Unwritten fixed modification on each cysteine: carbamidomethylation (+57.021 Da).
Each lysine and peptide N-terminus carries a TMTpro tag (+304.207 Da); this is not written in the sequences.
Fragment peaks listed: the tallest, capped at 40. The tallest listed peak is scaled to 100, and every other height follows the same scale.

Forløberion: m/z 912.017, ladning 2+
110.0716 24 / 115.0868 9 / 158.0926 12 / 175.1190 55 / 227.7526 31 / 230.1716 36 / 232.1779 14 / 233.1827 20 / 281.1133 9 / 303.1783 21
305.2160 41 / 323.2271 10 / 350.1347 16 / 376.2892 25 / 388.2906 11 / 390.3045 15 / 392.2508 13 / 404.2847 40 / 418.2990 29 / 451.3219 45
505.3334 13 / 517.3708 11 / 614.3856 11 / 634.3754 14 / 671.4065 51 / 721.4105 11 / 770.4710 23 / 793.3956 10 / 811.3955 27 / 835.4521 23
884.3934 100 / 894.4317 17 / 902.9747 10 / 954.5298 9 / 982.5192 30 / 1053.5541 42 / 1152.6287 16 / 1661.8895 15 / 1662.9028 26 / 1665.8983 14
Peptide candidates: {"VTQ[Deamidated]SNFAVGYK": "confident"}
PTMs: deamidation on Q3; Monoisotopic mass: 1822.0122 Da
What each peak is: 305.2160 is tag ion, 376.2892 is a1, 404.2847 is b1, 451.3219 is y1, 505.3334 is b2, 614.3856 is y2, 634.3754 is b3, 671.4065 is y3, 721.4105 is b4, 770.4710 is y4, 835.4521 is b5, 954.5298 is a6, 982.5192 is b6, 1053.5541 is b7, 1152.6287 is b8

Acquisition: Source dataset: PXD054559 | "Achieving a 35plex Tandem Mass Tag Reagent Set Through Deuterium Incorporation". Organism of origin: Homo sapiens. Sample details: material: cells. Enzyme: trypsin. The experiment used HCD for fragmentation.